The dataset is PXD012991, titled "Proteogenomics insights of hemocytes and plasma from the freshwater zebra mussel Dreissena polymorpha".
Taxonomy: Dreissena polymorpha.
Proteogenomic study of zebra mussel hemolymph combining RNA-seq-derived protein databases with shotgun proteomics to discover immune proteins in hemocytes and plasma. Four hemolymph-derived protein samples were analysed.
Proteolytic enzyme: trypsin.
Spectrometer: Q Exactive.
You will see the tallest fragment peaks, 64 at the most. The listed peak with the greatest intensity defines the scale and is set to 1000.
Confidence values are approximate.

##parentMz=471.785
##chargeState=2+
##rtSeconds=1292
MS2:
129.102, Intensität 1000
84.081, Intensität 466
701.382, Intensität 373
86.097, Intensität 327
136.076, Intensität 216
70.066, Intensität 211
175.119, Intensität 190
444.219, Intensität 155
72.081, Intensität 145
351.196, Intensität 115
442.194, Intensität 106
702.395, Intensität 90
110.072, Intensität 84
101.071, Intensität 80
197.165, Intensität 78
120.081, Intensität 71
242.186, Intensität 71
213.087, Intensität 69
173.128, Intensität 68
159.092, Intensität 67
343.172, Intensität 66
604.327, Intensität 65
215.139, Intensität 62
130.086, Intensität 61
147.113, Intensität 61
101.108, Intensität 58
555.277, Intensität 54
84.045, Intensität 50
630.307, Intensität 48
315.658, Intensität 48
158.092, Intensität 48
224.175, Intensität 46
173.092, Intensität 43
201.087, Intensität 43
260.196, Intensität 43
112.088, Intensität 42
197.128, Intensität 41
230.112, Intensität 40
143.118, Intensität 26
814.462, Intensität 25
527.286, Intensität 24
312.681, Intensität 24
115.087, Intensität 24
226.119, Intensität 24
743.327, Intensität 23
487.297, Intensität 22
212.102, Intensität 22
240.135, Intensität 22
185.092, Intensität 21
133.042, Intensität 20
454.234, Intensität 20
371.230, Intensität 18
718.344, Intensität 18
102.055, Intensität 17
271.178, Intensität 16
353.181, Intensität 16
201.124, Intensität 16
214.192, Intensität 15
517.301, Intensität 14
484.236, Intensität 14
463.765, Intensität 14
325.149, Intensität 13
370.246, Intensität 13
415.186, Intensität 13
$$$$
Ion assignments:
147.113,y1 +K
260.196,y2 +L
517.301,y4 +EQ
604.327,y5 +S
701.382,y6 +P
351.196,y6²⁺
814.462,y7 +L
242.186,b2 +KL
129.102,y1-H2O
130.086,y1-NH3
370.246,y3-H2O
371.230,y3-NH3
224.175,b2-H2O
101.108,a1
214.192,a2
442.194,int PSEQ
555.277,int PSEQL
70.066,imm P
84.045,imm E-H2O
84.081,imm K-NH3
86.097,imm L/I
101.071,imm Q
102.055,imm E
Leading candidate: KLPSEQLK
Probability correct: 0.99
Chemical formula: C42H75N11O13
Calculated mass: 941.5546 Da
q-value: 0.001
From protein: Maestro heat-like repeat-containing protein family member 1 (DPMN_177843, A0A9D4IM11)
Observed mass: 941.555 Da